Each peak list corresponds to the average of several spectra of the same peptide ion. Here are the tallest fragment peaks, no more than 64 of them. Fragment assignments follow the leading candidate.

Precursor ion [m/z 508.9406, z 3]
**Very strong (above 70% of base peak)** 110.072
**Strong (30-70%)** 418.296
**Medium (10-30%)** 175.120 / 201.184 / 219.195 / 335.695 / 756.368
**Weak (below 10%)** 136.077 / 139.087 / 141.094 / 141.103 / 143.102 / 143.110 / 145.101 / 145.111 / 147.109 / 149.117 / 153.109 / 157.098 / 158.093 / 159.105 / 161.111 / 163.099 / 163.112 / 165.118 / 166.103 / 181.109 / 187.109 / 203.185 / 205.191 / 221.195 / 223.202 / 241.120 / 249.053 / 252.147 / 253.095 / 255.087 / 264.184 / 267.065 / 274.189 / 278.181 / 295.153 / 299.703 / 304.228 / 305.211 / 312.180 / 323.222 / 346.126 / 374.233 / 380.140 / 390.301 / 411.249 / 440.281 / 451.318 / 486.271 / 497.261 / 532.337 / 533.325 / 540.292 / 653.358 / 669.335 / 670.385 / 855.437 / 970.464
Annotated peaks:
110.07 imm(H)
158.09 y1-NH3
175.12 y1
187.11 VS internal
253.10 HD internal
278.18 b2(2+)
295.15 y2-NH3
305.21 whole tag
312.18 y2
335.70 b3(2+)
346.13 SEE internal
390.30 a1
411.25 y3
418.30 b1
540.29 y4
669.34 y5
670.39 b3
756.37 y6
855.44 y7
970.46 y8
Leading candidate: [iTRAQ8plex]-LHDVSEEVHR
Estimated confidence: 0.99
Chemical formula: C58[13C]7H105N20[15N]O21; Backbone bonds with an ion: 9 of 9; Order taken from the database: none

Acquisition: In terms of species, the sample is from Escherichia coli. MS/MS fragmentation: HCD.